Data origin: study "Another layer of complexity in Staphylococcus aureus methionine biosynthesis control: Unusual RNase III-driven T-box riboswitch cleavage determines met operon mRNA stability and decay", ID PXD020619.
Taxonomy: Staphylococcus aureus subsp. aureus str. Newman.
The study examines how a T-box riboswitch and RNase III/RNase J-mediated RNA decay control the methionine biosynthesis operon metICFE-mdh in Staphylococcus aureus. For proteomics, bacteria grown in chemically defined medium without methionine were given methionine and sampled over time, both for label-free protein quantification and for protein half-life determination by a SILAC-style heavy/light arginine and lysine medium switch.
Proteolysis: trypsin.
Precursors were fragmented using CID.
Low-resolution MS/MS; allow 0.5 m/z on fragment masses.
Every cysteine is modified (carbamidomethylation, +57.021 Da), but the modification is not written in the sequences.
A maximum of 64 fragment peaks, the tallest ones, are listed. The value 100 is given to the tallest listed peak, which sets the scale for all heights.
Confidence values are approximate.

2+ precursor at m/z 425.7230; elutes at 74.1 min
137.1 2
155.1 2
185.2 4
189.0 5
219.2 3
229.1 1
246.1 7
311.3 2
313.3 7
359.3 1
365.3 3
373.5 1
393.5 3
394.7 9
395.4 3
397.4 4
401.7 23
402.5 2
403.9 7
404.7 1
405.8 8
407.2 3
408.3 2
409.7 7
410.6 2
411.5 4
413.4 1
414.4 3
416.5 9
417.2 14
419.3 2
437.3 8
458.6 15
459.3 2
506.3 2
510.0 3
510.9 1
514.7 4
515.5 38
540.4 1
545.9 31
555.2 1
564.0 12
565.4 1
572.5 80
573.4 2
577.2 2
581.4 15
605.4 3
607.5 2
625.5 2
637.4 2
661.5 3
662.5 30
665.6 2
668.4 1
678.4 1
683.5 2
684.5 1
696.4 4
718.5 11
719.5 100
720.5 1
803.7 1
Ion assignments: 155.1 is y1, 189.0 is b2, 246.1 is b3, 311.3 is y3, 365.3 is a4, 416.5 is prec-H2O++, 605.4 is y5, 662.5 is y6, 696.4 is b7, 719.5 is y7, 720.5 is y7 13C
Suggested sequence: MGGFFGVK(+8)
Confidence: 0.99
Mods: a heavy SILAC label on K8
Calculated monoisotopic mass: 849.4298 Da
Precursor mass error: +1.9 ppm
Bond coverage: 5 of 7
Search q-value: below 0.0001
Organism: Staphylococcus aureus
Observed mass: 849.431 Da